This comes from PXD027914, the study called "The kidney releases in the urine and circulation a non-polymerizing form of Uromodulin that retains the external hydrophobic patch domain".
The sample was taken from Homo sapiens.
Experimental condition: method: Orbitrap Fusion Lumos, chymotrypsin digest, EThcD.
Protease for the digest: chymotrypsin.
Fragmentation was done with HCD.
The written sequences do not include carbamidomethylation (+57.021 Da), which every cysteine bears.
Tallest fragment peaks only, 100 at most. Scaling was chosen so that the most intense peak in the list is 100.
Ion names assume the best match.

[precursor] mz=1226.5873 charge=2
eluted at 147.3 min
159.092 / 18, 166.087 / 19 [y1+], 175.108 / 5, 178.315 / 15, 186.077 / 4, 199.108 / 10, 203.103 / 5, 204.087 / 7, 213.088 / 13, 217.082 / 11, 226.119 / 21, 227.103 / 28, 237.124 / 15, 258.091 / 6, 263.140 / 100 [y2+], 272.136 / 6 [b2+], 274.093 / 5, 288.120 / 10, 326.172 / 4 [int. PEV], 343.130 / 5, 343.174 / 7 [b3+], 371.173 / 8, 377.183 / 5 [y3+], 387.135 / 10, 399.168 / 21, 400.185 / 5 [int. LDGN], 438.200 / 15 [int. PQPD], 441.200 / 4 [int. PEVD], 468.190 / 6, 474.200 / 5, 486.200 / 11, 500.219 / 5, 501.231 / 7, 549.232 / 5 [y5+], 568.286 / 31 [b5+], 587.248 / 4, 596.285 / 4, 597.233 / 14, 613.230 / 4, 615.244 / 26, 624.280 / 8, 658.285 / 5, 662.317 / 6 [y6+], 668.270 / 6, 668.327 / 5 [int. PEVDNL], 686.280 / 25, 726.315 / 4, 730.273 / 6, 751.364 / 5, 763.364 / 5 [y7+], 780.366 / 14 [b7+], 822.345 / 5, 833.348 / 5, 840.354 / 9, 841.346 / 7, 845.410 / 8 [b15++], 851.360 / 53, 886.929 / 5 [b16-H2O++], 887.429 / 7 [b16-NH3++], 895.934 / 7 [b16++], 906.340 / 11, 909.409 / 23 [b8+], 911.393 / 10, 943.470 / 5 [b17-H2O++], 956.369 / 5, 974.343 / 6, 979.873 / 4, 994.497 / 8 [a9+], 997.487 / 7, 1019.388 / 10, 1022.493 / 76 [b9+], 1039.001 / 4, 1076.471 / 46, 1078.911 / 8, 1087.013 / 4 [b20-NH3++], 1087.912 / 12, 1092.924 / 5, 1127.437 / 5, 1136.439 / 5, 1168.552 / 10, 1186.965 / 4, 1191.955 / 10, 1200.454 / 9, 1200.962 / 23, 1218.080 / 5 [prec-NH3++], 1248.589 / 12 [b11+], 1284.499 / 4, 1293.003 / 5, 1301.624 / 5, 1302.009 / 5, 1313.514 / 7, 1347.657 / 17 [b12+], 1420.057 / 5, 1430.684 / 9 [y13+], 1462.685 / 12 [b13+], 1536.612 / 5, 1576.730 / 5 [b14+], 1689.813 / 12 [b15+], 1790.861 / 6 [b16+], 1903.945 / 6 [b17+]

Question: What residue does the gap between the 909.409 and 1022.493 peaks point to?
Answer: The spacing of 113.084 matches leucine or isoleucine (L/I), whose residue mass is 113.084.

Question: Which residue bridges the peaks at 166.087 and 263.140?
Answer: The interval measures 97.053 and matches proline (P), residue mass 97.053.

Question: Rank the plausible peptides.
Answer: N[Deamidated]RAPQPDELPEVDNLTLDGNPF, secure, 99%

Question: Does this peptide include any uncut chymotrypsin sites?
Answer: Missed after L15 and L17; count 2.